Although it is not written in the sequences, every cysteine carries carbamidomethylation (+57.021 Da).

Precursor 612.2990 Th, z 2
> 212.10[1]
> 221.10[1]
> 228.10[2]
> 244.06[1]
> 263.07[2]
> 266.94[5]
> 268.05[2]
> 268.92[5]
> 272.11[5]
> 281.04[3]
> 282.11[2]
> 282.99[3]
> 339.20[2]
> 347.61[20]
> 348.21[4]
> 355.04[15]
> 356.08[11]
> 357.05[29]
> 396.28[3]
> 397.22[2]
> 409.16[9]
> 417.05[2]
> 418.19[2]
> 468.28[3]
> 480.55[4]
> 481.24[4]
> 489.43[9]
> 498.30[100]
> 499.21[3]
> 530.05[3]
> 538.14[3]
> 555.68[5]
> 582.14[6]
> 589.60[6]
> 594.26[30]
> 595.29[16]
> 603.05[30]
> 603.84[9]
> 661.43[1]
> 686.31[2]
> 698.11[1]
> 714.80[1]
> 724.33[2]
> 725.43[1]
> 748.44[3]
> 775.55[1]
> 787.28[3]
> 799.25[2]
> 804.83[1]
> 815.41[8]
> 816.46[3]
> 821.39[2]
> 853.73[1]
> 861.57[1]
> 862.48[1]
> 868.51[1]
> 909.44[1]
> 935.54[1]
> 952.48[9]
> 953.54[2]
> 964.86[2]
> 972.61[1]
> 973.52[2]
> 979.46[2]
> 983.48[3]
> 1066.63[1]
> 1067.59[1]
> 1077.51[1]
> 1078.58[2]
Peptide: IDWDREHPR
Posterior probability: 0.99
Modified residues: none
Molecular formula: C53H78N18O16
Calculated mass: 1222.5843 Da
Cleavages seen: 6 of 8
Protein match: Putative formate dehydrogenase SAV2309 (SAV2309, Q931G2)
Taxon: Staphylococcus aureus
Measured neutral mass: 1222.583 Da
Stretches of unproven order: W3-D4, P8-R9
Explained peaks:
* 498.30 = y7^2
* 603.05 = p-H2O^2
* 347.61 = y5^2
* 489.43 = y7-H2O^2
* 409.16 = y3
* 952.48 = b7
* 815.41 = b6
* 272.11 = y2
* 555.68 = y8^2
* 530.05 = b4
* 538.14 = y4
* 816.46 = b6+i
* 787.28 = a6
* 953.54 = b7+i

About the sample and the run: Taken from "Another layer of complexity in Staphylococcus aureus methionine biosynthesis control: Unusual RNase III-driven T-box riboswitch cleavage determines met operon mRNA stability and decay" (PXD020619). Taxonomy: Staphylococcus aureus subsp. aureus str. Newman. The sample: strain: Newman; material: cells; medium: chemically defined medium without methionine; treatment: methionine addition after methionine deprivation; dose: 10 mM methionine. The protease used was trypsin. Fragment m/z values are accurate only to about 0.5.